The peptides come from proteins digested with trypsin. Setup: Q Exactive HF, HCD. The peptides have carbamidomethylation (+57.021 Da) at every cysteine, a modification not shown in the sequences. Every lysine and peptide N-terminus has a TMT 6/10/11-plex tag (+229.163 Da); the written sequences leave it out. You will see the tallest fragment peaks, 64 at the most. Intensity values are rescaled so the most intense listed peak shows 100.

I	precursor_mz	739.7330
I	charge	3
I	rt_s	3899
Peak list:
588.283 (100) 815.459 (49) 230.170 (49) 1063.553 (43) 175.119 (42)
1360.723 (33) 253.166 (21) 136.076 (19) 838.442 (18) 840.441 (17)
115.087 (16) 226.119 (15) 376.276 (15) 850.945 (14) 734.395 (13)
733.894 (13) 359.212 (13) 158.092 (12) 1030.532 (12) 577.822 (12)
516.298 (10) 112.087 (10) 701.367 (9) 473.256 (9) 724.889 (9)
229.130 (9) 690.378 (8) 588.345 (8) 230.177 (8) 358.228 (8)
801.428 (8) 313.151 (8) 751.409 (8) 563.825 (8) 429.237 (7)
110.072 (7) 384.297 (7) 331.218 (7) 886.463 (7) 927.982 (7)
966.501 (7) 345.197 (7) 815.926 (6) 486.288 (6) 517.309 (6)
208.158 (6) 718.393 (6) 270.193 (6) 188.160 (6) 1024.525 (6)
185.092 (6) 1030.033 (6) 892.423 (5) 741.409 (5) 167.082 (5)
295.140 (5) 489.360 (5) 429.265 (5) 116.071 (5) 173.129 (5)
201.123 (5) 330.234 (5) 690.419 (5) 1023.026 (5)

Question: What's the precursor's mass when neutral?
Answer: The m/z less the proton mass (1.00728), all multiplied by 3, is 2216.177 Da.

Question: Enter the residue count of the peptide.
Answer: 18 residues in total.

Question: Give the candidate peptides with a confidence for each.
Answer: ENDLRPSLPQSYAATVAR
Estimated confidence: 0.99
Could also be: none close

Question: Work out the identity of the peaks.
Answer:
588.283 → b3
815.459 → y15(2+)
230.170 → whole tag
1063.553 → y10
175.119 → y1
1360.723 → y13
136.076 → imm. Y
838.442 → y8
840.441 → b5-NH3
226.119 → internal PQ
850.945 → b13(2+)
734.395 → b11(2+) isotope
733.894 → b11(2+)
359.212 → b1
158.092 → y1-NH3
577.822 → b8(2+)
112.087 → imm. R-NH3
701.367 → b4
473.256 → b2
724.889 → b11-H2O(2+)
229.130 → y2-NH3
690.378 → b10(2+)
588.345 → y6
313.151 → internal PQS
751.409 → y7
429.237 → b5(2+)
331.218 → a1
886.463 → b14(2+)
927.982 → b15-H2O(2+)
966.501 → y9
517.309 → y5
270.193 → internal LR
1024.525 → b7-NH3
185.092 → internal PS
167.082 → internal PS-H2O
295.140 → internal PQS-H2O
173.129 → internal SL-CO
201.123 → internal SL

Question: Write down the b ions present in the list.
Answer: b1, b2, b3, b4, b5, b8, b10, b11, b13 and b14.

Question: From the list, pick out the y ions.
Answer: y1, y5, y6, y7, y8, y9, y10, y13 and y15.

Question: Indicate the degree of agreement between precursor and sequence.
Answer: m/z (calc) = 739.7324; error = +0.9 ppm.